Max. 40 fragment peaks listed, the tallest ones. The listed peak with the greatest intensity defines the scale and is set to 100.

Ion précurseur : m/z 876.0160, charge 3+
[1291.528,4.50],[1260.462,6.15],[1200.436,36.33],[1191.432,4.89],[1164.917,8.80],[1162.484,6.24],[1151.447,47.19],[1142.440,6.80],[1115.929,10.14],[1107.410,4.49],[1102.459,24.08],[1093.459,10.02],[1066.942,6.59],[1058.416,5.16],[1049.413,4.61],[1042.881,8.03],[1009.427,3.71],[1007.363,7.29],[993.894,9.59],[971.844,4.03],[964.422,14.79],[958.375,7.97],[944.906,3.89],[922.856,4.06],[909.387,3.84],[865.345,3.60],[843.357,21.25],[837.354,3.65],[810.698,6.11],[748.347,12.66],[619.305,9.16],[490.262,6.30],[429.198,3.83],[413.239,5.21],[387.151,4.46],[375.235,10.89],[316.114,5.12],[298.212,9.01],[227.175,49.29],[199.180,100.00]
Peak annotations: y3 +SLR at 375.235, y4 +D at 490.262, y5 +E at 619.305, y6 +E at 748.347, y8 +SE at 964.422, y9 +E at 1093.459, y10 +S[Phospho] at 1260.462, y15²⁺ at 971.844, y16²⁺ +A at 1007.363, y17²⁺ +A at 1042.881, y18²⁺ +E at 1107.410, y19²⁺ +D at 1164.917, y20²⁺ +A at 1200.436, b2 +LI at 227.175, b3 +A at 298.212, b4 +D at 413.239, y10-H3PO4 at 1162.484, y11-H3PO4 at 1291.528, y14-H3PO4²⁺ at 865.345, y15-H3PO4²⁺ at 922.856, y16-H3PO4²⁺ at 958.375, y17-H3PO4²⁺ at 993.894, y18-H3PO4²⁺ at 1058.416, y19-H3PO4²⁺ at 1115.929, y20-H3PO4²⁺ at 1151.447, y20-H2O²⁺ at 1191.432, a2 at 199.180, prec-H3PO4³⁺ at 843.357, int(ADE) at 316.114, int(ADEA) at 387.151, int(IADE) at 429.198
Sequence: LIADEAADKET[Phospho]ES[Phospho]ESEEEDSLR [firm]
Precursor error: +0.2 ppm
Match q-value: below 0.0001
Order taken from the database: D8-E12, S15-E16, S20-R22

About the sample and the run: Organism(s): Arabidopsis thaliana. Peptides were generated by digestion with trypsin. MS2 spectra: HCD, acquired on Q Exactive.